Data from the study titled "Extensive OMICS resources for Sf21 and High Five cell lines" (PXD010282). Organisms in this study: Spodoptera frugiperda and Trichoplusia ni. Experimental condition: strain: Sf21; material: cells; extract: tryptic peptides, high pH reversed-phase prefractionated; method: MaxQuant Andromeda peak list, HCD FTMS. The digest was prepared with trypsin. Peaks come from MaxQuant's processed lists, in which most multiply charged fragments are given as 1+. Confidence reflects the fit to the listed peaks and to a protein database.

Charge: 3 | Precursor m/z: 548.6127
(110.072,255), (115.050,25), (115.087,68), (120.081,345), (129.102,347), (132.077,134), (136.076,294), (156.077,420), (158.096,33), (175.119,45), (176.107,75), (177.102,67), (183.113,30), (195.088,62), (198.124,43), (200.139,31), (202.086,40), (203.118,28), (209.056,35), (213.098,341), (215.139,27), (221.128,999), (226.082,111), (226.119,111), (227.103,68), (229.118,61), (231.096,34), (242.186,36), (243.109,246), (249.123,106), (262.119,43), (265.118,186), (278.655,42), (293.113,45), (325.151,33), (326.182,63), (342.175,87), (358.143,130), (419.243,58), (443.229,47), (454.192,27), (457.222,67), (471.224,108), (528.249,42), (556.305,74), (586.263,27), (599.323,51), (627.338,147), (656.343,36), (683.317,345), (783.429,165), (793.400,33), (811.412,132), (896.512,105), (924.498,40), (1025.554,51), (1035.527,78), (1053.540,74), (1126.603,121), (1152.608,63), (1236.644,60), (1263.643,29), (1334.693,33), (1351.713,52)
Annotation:
175.119 y1 +R
419.243 y3 +ML
556.305 y4 +H
278.655 y4 2+
627.338 y5 +A
783.429 y7 +GV
896.512 y8 +L
1025.554 y9 +E
1126.603 y10 +T
1351.713 y12 +PQ
293.113 b2 +YE
1236.644 y11-H2O
1334.693 y12-NH3
265.118 a2
110.072 imm(H)
136.076 imm(Y)
Call: YEPQTELGVAHMLR
Posterior probability: 99%
Modifications: none | Precursor mass error: +1.5 ppm | Intensity explained: 24% | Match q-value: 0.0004 | Observed mass: 1642.816 Da | Residues whose order the peaks leave open: Y1-E2, P3-Q4, G8-V9, M12-L13